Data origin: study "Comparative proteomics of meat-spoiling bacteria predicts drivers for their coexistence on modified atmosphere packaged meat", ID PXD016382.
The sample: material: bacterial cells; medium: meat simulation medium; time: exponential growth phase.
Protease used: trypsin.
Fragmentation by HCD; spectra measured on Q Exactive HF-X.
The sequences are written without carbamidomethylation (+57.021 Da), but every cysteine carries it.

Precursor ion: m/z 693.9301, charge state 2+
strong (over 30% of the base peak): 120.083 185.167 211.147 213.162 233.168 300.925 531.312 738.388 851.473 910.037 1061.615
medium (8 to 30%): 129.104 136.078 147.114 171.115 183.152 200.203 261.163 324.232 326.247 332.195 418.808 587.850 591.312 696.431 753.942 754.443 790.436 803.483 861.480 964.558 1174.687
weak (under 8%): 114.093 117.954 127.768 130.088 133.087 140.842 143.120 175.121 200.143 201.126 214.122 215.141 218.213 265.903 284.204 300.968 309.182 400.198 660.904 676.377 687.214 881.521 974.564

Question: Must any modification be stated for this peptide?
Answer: None.

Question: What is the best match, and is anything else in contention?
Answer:
* IVLPLIFSSLER | 99%

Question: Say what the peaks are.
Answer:
120.08,imm(F)
175.12,y(1)
183.15,int. LP-CO
185.17,a(2)
201.13,int. SL
211.15,int. LP
213.16,b(2)
233.17,int. IF-CO
261.16,int. IF
324.23,int. LPL
326.25,b(3)
531.31,y(9)++
587.85,y(10)++
591.31,y(5)
738.39,y(6)
851.47,y(7)
964.56,y(8)
1061.62,y(9)
1174.69,y(10)